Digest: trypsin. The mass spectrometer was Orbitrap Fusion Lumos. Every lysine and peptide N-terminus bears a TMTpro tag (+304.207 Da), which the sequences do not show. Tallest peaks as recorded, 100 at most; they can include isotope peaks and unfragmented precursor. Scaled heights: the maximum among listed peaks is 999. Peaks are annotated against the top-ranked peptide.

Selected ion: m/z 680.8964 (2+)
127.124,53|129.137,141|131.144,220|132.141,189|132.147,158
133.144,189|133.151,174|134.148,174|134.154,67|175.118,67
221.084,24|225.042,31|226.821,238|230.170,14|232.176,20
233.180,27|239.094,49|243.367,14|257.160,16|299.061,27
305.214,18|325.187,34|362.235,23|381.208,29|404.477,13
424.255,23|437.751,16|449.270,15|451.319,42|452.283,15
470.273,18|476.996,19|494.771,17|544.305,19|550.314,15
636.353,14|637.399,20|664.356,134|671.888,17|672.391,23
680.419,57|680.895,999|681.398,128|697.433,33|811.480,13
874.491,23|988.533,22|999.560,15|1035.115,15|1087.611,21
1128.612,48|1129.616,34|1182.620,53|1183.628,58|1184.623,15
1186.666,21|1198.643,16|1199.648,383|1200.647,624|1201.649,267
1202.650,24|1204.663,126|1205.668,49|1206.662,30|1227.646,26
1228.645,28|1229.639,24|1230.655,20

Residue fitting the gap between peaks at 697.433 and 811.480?
With a residue mass of 114.043, asparagine (N) matches the gap of 114.047.

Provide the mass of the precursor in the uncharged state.
The neutral mass is 1359.778 Da, from (m/z − 1.00728) × 2.

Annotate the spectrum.
ion	m/z
y1	175.118
y6	697.433
y7	811.480
y9	999.560
b1	362.235
b2	449.270
b3	550.314
b4	664.356
b6	874.491
b7	988.533
b8	1087.611
b9	1186.666
y2-17	257.160
y4-17	470.273
precursor-18^2	671.888
precursor^2	680.895
cleaved tag	305.214
reporter	127.124
reporter	129.137
reporter	131.144
reporter	132.141
reporter	132.147
reporter	133.144
reporter	133.151
reporter	134.148
reporter	134.154
precursor-18^2 M+1	672.391
precursor^2 M+1	681.398

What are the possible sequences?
{"GSTNPINVVR": "99%"}

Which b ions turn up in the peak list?
b1, b2, b3, b4, b6, b7, b8 and b9.

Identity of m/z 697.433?
That peak, m/z 697.433, is y6: the last 6 residues (PINVVR), charge 1+.